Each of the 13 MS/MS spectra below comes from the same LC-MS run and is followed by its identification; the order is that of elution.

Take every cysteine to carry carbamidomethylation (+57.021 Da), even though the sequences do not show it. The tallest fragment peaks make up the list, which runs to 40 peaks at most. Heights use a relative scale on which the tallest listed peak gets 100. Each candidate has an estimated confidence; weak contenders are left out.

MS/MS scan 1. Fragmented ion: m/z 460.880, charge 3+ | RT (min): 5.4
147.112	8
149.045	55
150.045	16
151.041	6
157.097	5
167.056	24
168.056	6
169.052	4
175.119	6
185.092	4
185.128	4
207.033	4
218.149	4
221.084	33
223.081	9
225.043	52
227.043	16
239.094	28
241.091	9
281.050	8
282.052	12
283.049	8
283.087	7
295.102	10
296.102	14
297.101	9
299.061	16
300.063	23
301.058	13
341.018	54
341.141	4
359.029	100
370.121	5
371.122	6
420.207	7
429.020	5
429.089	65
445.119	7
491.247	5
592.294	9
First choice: SPSSSSQQTASGEK
Assignment confidence: 0.90
Calculated mass: 1379.6165 Da
Peak identities:
y1: 147.112
a2: 157.097
b2: 185.092
b4-H2O: 341.141
y4: 420.207
y5: 491.247
y6: 592.294

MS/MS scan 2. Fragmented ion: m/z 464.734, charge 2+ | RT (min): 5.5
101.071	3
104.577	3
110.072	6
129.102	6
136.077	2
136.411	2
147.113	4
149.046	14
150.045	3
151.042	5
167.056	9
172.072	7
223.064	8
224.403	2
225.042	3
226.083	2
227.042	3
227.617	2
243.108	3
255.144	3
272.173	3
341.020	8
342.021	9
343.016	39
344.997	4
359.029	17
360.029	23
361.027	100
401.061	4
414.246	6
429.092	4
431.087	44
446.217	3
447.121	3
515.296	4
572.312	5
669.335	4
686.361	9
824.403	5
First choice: NGANGTAAPR
Assignment confidence: 0.90
Calculated mass: 927.4522 Da
Peak identities:
b2: 172.072
b3-NH3: 226.083
b3: 243.108
y2-NH3: 255.144
y2: 272.173
y4: 414.246
y5: 515.296
y6: 572.312
y7-NH3: 669.335
y7: 686.361

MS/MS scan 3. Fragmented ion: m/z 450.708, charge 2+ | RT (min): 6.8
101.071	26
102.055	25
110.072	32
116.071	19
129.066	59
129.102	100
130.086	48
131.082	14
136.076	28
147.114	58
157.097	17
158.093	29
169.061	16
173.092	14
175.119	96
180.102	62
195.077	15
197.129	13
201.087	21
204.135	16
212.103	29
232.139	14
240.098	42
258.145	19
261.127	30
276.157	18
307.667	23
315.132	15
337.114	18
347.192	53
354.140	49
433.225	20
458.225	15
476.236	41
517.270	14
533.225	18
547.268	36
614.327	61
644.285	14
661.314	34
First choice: [Gln->pyro-Glu]-QQNAEAEK
Assignment confidence: 0.99
Calculated mass: 899.3985 Da
Peak identities:
imm(Q): 101.071
imm(E): 102.055
y1-H2O: 129.102
y1-NH3: 130.086
y1: 147.114
a2: 212.103
b2: 240.098
y2-H2O: 258.145
y2: 276.157
internal NAE: 315.132
b3-NH3: 337.114
y3: 347.192
b3: 354.140
y4-H2O: 458.225
y4: 476.236
y5: 547.268
y6-NH3: 644.285
y6: 661.314

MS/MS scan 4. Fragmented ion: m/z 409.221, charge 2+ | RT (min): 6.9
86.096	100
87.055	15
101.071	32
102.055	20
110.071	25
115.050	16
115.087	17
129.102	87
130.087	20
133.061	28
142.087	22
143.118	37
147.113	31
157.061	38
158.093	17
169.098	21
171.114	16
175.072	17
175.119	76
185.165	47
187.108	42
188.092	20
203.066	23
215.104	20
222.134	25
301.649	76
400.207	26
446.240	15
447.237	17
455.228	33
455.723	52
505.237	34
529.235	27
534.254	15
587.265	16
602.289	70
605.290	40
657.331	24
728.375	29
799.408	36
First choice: VLATDGNK
Assignment confidence: 0.90
Calculated mass: 816.4341 Da
Peak identities:
imm(L/I): 86.096
imm(N): 87.055
y1-H2O: 129.102
y1-NH3: 130.087
y1: 147.113
a2: 185.165
y5: 534.254
y6: 605.290

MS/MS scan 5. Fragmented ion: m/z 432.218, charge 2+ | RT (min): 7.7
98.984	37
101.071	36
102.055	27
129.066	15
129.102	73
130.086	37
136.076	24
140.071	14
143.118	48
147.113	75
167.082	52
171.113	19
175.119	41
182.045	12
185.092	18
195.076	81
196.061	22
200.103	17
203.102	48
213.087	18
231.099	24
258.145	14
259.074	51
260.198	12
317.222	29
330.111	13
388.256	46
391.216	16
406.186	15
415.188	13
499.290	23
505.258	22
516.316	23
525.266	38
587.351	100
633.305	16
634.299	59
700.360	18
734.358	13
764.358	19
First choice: EM[Oxidation]AQAGLK
Assignment confidence: 0.90
Calculated mass: 862.4219 Da
Peak identities:
imm(Q): 101.071
a1: 102.055
y1-H2O: 129.102
y1-NH3: 130.086
y1: 147.113
b2-CH4SO: 213.087
b2-H2O: 259.074
y2: 260.198
y3: 317.222
b3-H2O: 330.111
y4: 388.256
y5-NH3: 499.290
y5: 516.316
y6: 587.351

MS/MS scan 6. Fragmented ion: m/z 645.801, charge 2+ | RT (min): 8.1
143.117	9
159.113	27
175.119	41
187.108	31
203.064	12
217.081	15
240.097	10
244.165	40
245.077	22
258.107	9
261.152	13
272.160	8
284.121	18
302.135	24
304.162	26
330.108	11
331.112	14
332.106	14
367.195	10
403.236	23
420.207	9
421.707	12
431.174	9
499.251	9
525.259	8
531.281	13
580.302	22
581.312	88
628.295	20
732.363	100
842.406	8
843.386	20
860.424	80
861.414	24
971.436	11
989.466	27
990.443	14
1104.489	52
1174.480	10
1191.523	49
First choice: VSDEQSNQVER
Assignment confidence: 0.99
Calculated mass: 1289.5848 Da
Peak identities:
a2: 159.113
y1: 175.119
b2: 187.108
internal SD: 203.064
internal DE-CO: 217.081
internal EQ-H2O: 240.097
internal DE: 245.077
internal EQ: 258.107
b3-H2O: 284.121
b3: 302.135
y2: 304.162
internal SDE: 332.106
y3: 403.236
y7-H2O 2+: 421.707
b4: 431.174
y4: 531.281
y6: 732.363
y7-H2O: 842.406
y7-NH3: 843.386
y7: 860.424
y8: 989.466
y9: 1104.489
y10: 1191.523

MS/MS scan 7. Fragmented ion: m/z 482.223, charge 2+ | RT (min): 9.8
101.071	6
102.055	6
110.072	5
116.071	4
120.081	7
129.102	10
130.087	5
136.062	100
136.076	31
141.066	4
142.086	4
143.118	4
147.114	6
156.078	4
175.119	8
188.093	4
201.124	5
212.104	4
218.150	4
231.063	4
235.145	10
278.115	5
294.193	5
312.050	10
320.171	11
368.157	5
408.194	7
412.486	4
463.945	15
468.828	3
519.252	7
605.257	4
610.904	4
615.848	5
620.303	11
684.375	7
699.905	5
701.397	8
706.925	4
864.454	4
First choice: DDLTSEQR
Assignment confidence: 0.90
Calculated mass: 962.4305 Da
Peak identities:
imm(Q): 101.071
imm(E): 102.055
y1: 175.119
b2: 231.063
y4: 519.252
y5: 620.303

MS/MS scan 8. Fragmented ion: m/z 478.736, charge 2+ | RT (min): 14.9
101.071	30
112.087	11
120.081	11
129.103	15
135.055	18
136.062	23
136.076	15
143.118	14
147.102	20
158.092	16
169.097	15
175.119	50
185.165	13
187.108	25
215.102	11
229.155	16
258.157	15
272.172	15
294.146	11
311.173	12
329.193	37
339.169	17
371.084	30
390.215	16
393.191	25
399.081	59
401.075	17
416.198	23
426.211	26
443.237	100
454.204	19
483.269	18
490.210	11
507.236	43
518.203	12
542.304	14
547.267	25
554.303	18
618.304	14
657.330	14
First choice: [Gln->pyro-Glu]-QNLAQM[Oxidation]PR
Assignment confidence: 0.99
Calculated mass: 955.4546 Da
Peak identities:
imm(Q): 101.071
imm(R-NH3): 112.087
y1-NH3: 158.092
y1: 175.119
y2: 272.172
a3: 311.173
b3: 339.169
y4-CH4SO: 483.269
y4: 547.267
y5-CH4SO: 554.303
y5: 618.304

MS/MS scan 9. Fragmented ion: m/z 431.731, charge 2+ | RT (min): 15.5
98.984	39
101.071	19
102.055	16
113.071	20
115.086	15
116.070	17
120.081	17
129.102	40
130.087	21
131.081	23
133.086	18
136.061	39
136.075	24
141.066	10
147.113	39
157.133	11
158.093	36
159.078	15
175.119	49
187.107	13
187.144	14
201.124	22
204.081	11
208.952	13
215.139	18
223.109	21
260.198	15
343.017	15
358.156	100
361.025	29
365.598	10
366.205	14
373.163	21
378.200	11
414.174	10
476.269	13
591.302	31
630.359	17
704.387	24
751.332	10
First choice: GTLDESLK
Assignment confidence: 0.99
Calculated mass: 861.4444 Da
Peak identities:
imm(E): 102.055
y1-H2O: 129.102
y1-NH3: 130.087
a2: 131.081
b2-H2O: 141.066
y1: 147.113
b2: 159.078
y2: 260.198
y4: 476.269
y5: 591.302
y6: 704.387

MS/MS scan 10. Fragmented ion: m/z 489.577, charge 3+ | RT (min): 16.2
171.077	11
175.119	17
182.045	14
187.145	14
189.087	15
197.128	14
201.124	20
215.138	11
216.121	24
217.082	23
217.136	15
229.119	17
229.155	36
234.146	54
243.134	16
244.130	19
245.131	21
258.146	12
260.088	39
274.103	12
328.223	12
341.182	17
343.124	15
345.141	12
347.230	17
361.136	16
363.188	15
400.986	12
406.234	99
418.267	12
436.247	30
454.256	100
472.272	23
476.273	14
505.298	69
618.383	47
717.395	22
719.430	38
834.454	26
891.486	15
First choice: IGSEAYNQQLSEK
Assignment confidence: 0.90
Calculated mass: 1465.7049 Da
Peak identities:
b3: 258.146
y3: 363.188
y4: 476.273
Likely also present: SGDTLSAISK/2 at m/z 489.76, with y2 234.146, b3 260.088, y3 347.230, b4 361.136, y4 418.267, y5 505.298, y6 618.383, y7 719.430, y8 834.454

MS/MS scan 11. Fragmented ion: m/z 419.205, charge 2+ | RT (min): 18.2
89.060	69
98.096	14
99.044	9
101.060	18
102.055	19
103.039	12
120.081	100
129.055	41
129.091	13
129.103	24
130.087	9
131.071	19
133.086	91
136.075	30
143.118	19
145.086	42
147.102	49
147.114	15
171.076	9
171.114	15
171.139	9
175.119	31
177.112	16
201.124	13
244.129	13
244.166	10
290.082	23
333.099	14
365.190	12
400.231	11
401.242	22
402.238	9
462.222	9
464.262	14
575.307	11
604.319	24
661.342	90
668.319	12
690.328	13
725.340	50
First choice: FDIDAEK
Assignment confidence: 0.99
Calculated mass: 836.3916 Da
Peak identities:
imm(E): 102.055
imm(F): 120.081
y1-H2O: 129.103
y1-NH3: 130.087
y1: 147.114
y4: 462.222
y5: 575.307
y6: 690.328

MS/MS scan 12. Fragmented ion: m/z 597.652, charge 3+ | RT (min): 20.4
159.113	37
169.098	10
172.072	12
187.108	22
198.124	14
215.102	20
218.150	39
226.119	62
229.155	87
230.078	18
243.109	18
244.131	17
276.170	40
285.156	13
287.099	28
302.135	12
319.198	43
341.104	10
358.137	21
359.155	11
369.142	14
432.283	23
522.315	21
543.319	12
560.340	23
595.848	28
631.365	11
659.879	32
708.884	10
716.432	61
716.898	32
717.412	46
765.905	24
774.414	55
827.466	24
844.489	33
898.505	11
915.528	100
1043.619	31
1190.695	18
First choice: GSVDNGAFKAQGVQLTAK
Assignment confidence: 0.99
Calculated mass: 1789.9323 Da
Peak identities:
internal SV-CO: 159.113
internal SV-H2O: 169.098
internal NG: 172.072
internal SV: 187.108
internal VD: 215.102
y2: 218.150
b3-H2O: 226.119
internal DN: 230.078
internal NGA: 243.109
b3: 244.131
internal FK: 276.170
internal QGV: 285.156
internal DNG: 287.099
internal SVD: 302.135
y3: 319.198
internal DNGA: 358.137
b4: 359.155
y4: 432.283
y10 2+: 522.315
y5-NH3: 543.319
y5: 560.340
y11 2+: 595.848
y12 2+: 631.365
y13 2+: 659.879
y7: 716.432
y14 2+: 716.898
y15-NH3 2+: 765.905
y15 2+: 774.414
y8-NH3: 827.466
y8: 844.489
y9-NH3: 898.505
y9: 915.528
y10: 1043.619
y11: 1190.695

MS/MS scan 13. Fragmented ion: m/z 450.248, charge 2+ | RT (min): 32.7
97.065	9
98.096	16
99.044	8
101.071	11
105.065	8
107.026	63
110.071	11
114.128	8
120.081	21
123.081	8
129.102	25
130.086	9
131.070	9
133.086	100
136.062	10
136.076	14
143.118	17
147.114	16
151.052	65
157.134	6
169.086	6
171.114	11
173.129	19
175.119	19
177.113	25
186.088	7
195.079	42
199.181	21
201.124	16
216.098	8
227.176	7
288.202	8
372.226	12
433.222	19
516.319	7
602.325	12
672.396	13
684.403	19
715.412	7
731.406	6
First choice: SQPDAIIR
Assignment confidence: 0.85
Calculated mass: 898.4872 Da
Peak identities:
imm(Q): 101.071
y1: 175.119
b2: 216.098
y2: 288.202
y6: 684.403

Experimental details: The protease used was trypsin. How were the spectra acquired? On Orbitrap Exploris 240, using HCD.